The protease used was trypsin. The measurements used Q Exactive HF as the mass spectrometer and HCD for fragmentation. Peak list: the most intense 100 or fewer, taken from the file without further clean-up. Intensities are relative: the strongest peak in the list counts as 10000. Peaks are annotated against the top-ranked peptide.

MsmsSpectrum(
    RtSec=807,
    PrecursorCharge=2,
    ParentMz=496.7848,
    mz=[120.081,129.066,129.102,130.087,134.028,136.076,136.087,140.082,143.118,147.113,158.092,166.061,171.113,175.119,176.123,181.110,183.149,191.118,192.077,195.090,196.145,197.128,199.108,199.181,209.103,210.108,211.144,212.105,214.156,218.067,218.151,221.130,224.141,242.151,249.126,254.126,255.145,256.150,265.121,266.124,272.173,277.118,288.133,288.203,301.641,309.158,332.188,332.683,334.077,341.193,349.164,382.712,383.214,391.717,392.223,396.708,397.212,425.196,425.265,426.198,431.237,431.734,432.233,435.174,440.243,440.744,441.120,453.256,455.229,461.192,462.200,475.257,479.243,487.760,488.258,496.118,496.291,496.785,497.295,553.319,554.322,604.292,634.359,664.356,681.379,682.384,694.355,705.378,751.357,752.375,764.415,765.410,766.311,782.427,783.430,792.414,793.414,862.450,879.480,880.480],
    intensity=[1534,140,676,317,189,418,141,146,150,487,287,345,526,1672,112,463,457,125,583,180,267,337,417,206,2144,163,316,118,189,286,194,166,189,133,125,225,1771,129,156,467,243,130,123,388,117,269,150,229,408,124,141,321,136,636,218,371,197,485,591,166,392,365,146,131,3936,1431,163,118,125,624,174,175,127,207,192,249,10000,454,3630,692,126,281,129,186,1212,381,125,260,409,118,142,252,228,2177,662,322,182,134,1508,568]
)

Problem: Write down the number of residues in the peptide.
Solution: The peptide has 8 residues.

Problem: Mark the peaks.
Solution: 782.427 (y6), 175.119 (y1), 879.480 (y7), 681.379 (y5), 553.319 (y4), 783.430 (y6 isotope), 391.717 (y6++), 425.265 (y3), 880.480 (y7 isotope), 171.113 (internal-PT-CO), 266.124 (internal-QH), 183.149 (a2), 496.785 (precursor++), 199.108 (internal-PT), 431.237 (y7-H2O++), 288.203 (y2), 682.384 (y5 isotope), 382.712 (y6-H2O++), 211.144 (b2), 158.092 (y1-NH3), 332.683 (y5-NH3++), 664.356 (y5-NH3), 764.415 (y6-H2O), 383.214 (y6-H2O++ isotope), 862.450 (y7-NH3), 554.322 (y4 isotope), 341.193 (y5++), 176.123 (y1 isotope)

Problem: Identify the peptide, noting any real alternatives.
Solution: IPTQQHIR
Confidence in the match: secure, 99%

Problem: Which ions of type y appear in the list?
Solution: y1, y2, y3, y4, y5, y6 and y7.